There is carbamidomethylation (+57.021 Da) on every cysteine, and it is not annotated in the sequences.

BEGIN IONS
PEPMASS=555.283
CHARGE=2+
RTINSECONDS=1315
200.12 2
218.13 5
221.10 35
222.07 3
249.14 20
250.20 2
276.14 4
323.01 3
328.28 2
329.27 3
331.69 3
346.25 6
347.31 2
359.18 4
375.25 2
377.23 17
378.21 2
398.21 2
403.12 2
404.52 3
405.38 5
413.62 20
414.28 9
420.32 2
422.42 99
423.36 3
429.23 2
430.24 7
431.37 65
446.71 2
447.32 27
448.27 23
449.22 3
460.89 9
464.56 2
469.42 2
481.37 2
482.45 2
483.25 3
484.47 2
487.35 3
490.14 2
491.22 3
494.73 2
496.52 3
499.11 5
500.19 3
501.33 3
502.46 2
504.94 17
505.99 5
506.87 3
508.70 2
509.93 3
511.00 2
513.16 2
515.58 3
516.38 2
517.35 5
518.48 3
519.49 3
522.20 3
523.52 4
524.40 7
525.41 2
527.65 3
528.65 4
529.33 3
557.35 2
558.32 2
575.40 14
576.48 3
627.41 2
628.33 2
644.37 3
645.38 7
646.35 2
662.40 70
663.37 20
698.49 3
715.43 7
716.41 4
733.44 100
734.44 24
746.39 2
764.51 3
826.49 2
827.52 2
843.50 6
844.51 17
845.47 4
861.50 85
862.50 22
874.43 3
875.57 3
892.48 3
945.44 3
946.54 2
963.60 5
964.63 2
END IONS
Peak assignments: 218.13 y2, 221.10 a2, 249.14 b2, 328.28 y3-18, 329.27 y3-17, 346.25 y3, 359.18 b3-18, 377.23 b3, 378.21 b3 isotope, 422.42 y8-18^2+, 431.37 y8^2+, 447.32 y4, 448.27 b4, 449.22 b4 isotope, 504.94 y9^2+, 517.35 b5-18, 558.32 y5-17, 575.40 y5, 576.48 y5 isotope, 644.37 y6-18, 662.40 y6, 663.37 b6, 715.43 y7-18, 733.44 y7, 734.44 y7 isotope, 746.39 b7-18, 764.51 b7, 843.50 y8-18, 844.51 y8-17, 845.47 y8-17 isotope, 861.50 y8, 862.50 y8 isotope, 874.43 b8-18, 892.48 b8, 945.44 b9-18, 963.60 b9, 964.63 b9 isotope
Sequence: TFQASQTQAK, 0.99
Modifications: none
Theoretical neutral mass: 1108.5513 Da
Share of listed intensity explained: 78%
Bonds covered: 9 of 9
Specificity: one end was not made by the enzyme
Residues whose order the peaks leave open: none

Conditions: The study's record names Mesomycoplasma hyopneumoniae 232 and Mycoplasma feriruminatoris. Sample conditions: strain: 232; material: cells; medium: Hayflick medium without glucose with 0.5% sodium pyruvate; time: 48 h growth. The proteins had been digested by trypsin. Data were collected with CID fragmentation on LTQ Orbitrap Velos. Fragment tolerance: 0.5 m/z.